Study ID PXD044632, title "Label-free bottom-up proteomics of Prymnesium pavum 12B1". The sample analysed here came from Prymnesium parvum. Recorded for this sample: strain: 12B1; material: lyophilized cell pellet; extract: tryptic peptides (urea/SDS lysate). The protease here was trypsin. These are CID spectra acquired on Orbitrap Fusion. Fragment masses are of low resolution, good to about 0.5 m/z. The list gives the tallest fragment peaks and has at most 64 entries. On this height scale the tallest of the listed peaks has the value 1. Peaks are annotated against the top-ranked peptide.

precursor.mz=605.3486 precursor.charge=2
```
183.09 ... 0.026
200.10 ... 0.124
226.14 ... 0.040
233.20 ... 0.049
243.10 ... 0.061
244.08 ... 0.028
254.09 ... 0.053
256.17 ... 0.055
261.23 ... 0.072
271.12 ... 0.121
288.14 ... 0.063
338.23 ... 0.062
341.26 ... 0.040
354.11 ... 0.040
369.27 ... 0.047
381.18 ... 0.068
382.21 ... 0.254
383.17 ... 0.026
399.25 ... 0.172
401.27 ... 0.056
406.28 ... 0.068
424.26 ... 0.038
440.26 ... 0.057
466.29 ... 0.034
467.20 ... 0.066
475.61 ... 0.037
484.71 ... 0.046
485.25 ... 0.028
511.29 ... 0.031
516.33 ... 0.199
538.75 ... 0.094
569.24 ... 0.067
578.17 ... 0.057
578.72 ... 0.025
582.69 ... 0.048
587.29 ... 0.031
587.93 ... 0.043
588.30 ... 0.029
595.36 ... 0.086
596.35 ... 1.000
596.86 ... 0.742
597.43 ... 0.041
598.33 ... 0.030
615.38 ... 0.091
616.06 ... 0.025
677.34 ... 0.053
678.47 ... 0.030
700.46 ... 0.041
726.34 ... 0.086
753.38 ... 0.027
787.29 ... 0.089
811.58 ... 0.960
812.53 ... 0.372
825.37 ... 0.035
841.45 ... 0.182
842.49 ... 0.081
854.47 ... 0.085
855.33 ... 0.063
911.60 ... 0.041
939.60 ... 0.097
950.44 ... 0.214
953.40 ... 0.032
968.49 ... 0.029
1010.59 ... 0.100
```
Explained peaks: y2 (288.14), y3 (401.27), y4 (516.33), y5 (615.38), y7 (811.58), y7^2 (406.28), y8 (939.60), y9 (1010.59), b2 (200.10), b3 (271.12), b4 (399.25), b6 (595.36), b2-NH3 (183.09), b3-NH3 (254.09), b4-H2O (381.18), b4-NH3 (382.21), b7-NH3 (677.34), a3 (243.10), parent-H2O^2 (596.35), b4-NH3 M+1 (383.17), b7-NH3 M+1 (678.47), y7 M+1 (812.53)
Top hit: QAAQPVVDLIR
Reliability: secure
Other candidates: none found
Modified residues: none
Molecular formula: C53H92N16O16
Calculated monoisotopic mass: 1208.6877 Da
Error: -4.2 ppm
Intensity explained: 58%
Bond coverage: 7 of 10
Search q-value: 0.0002
Protein match: Uncharacterized protein (AB1Y20_012589, A0AB34IL46)
Protein's organism: Prymnesium parvum
Precursor neutral mass: 1208.683 Da